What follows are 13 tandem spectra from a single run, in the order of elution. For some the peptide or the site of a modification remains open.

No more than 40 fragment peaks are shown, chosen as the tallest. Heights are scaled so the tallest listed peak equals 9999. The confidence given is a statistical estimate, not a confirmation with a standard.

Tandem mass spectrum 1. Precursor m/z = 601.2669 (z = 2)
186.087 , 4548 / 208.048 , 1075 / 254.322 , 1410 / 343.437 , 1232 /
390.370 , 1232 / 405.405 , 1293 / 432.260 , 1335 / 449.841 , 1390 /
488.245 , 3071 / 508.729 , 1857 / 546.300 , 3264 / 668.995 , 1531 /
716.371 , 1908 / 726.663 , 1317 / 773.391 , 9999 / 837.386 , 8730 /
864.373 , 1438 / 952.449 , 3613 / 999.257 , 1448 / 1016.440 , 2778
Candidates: unassigned
Neutral mass: 1200.519 Da

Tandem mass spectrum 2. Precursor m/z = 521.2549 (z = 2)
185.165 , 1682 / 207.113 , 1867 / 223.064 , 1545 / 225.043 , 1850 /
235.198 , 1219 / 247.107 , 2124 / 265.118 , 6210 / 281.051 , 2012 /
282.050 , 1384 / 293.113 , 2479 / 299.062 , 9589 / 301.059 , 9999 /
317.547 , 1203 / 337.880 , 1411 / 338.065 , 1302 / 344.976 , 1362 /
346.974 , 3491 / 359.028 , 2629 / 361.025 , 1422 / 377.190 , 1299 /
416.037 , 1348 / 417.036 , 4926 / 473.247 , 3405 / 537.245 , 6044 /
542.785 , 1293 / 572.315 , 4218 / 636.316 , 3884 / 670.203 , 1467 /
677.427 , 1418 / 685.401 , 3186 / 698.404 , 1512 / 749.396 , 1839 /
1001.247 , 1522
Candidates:
#1 EYLVNTM(+15.99)R | favoured
Neutral mass: 1040.495 Da
Peak assignments:
- a2, 265.12
- b2, 293.11
- y4-CH4SO, 473.25
- y4, 537.25
- y5-CH4SO, 572.32
- y5, 636.32
- y6-CH4SO, 685.40
- y6, 749.40

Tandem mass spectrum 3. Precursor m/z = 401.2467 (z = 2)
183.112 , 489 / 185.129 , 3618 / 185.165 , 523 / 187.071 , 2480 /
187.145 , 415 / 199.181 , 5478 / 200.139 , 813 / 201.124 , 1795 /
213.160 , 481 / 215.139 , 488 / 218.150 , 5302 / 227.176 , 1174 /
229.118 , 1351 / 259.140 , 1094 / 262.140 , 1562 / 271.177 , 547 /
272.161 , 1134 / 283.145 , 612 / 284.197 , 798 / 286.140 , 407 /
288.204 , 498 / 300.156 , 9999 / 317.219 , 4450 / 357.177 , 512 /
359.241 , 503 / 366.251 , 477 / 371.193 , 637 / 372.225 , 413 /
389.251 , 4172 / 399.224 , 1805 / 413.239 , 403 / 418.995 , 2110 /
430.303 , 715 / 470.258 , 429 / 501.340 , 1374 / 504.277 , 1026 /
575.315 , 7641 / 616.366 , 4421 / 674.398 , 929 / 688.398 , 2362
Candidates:
#1 IIADLTR | favoured
Neutral mass: 800.479 Da
Peak assignments:
- a2, 199.18
- b2, 227.18
- y2-NH3, 259.14
- y3-NH3, 372.23
- y3, 389.25
- b4, 413.24
- y4, 504.28
- y5, 575.32
- y6, 688.40
Likely interfering peptide: ALDAIVAK/2 at m/z 400.75, with b2 185.13, y2 218.15, b3 300.16, y3 317.22, b4 371.19, y4 430.30, y5 501.34, y6 616.37

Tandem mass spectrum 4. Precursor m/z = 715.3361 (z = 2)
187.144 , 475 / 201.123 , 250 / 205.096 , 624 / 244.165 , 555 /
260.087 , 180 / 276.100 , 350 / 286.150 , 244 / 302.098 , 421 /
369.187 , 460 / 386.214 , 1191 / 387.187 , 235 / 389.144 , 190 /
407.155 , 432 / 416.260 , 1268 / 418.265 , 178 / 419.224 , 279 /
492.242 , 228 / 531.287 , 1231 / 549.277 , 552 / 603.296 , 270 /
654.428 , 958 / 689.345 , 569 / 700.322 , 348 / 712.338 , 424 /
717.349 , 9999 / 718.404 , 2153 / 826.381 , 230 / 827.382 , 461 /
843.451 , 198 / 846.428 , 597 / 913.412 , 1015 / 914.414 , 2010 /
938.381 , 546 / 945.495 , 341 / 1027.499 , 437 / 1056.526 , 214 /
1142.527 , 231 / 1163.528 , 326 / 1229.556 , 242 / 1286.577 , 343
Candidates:
#1 (+42.01)-TKKPDDNDNAGGR | uncertain
Neutral mass: 1428.658 Da
Peak assignments:
- a2, 244.17

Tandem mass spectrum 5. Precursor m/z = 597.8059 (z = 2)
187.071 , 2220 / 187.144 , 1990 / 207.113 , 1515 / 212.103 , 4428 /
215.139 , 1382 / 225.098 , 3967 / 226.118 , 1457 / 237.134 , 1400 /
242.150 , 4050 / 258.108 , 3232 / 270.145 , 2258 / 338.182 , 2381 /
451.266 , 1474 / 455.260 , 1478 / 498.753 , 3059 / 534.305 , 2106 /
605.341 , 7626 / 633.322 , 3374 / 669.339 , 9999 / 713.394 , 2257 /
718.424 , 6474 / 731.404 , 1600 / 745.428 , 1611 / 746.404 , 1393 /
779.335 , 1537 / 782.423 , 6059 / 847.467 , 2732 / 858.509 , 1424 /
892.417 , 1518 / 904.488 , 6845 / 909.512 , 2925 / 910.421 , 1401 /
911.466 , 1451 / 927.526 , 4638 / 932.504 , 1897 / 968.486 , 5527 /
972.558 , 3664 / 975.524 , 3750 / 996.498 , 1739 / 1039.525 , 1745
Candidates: unassigned
Neutral mass: 1193.597 Da

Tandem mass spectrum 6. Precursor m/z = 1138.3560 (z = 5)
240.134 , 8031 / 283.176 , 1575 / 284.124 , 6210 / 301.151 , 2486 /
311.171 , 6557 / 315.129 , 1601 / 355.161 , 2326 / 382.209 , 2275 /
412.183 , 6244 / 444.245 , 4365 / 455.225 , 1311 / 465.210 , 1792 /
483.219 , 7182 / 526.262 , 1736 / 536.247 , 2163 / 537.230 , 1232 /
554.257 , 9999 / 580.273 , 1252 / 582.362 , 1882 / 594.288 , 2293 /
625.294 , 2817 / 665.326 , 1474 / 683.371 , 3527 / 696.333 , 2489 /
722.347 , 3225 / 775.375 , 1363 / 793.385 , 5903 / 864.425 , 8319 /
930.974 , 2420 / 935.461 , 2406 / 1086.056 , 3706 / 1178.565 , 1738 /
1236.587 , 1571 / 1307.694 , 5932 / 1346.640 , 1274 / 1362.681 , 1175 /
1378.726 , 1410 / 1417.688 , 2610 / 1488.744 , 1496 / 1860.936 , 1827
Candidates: none found
Neutral mass: 5686.744 Da

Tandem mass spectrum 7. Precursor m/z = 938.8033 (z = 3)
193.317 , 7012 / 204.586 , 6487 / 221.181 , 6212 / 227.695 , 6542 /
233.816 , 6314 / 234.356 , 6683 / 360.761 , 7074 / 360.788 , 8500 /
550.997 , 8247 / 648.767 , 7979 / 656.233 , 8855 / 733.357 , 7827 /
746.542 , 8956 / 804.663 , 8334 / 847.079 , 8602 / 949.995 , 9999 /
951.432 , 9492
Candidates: unassigned
Neutral mass: 2813.388 Da

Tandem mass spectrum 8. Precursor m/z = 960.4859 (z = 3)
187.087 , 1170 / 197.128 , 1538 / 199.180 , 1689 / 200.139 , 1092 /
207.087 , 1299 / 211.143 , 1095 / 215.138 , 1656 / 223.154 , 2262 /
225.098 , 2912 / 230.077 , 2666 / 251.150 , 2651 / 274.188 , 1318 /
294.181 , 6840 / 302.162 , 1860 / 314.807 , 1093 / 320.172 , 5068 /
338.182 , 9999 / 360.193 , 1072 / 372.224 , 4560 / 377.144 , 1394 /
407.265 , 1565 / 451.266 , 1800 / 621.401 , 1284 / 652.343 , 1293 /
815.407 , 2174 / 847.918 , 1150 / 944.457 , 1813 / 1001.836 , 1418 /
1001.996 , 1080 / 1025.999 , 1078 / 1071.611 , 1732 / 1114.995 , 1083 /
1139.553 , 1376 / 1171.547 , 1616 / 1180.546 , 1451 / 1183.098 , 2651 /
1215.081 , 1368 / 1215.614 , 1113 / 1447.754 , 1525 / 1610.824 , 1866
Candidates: no peptide assigned
Neutral mass: 2878.436 Da

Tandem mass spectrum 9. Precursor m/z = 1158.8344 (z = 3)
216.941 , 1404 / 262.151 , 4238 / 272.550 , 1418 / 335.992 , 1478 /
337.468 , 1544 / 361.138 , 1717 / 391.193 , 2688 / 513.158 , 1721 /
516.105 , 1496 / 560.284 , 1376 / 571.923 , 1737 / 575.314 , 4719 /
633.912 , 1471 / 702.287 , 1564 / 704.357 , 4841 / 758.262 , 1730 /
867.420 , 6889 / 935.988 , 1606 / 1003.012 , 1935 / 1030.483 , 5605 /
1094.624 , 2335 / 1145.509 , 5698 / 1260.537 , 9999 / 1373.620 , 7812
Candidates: not identified
Neutral mass: 3473.481 Da

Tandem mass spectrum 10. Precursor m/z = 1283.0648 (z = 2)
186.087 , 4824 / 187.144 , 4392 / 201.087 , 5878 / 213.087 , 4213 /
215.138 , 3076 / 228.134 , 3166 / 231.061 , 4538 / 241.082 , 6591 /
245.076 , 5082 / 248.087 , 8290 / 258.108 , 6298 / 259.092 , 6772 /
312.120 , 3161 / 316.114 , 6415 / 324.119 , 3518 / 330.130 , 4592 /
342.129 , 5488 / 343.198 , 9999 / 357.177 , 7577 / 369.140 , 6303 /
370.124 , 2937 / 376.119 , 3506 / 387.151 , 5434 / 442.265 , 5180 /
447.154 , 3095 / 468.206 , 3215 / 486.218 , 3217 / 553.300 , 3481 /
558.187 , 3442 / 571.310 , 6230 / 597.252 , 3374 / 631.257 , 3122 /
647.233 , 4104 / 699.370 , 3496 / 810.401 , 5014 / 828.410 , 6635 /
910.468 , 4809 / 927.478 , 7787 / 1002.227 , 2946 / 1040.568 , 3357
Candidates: unassigned
Neutral mass: 2564.115 Da

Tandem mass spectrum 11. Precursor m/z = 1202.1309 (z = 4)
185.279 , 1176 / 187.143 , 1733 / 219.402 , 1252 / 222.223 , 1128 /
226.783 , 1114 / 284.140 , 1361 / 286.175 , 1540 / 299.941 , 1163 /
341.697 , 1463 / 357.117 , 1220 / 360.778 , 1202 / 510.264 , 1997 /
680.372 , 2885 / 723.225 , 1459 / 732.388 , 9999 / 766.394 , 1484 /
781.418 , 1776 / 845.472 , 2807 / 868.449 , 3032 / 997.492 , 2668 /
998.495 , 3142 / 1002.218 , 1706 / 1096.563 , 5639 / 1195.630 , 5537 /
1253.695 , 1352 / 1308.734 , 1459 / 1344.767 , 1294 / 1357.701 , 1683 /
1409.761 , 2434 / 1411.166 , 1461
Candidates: none found
Neutral mass: 4804.494 Da

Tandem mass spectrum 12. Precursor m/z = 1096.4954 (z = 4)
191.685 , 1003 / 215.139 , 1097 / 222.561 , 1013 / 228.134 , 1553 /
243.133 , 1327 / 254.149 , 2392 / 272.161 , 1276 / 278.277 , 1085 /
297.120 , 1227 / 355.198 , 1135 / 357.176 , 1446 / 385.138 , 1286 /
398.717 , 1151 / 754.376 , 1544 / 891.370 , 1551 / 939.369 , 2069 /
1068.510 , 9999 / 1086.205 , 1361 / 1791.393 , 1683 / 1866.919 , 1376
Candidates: unassigned
Neutral mass: 4381.952 Da

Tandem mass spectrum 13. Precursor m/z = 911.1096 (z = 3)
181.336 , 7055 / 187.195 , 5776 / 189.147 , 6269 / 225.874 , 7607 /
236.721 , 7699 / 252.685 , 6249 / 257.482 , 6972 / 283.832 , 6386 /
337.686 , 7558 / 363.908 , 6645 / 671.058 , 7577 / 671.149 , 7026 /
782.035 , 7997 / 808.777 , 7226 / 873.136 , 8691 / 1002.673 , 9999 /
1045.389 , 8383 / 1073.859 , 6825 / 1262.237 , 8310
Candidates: no peptide assigned
Neutral mass: 2730.307 Da

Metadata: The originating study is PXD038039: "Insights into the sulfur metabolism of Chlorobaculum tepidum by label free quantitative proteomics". The sample was obtained from Chlorobaculum tepidum TLS. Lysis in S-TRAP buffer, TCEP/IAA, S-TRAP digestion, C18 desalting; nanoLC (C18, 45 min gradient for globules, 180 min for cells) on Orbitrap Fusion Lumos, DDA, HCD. Conditions of this sample: material: whole cell lysate; time: 20 hours post incubation. The proteins were cleaved with trypsin. The fragmentation method was HCD.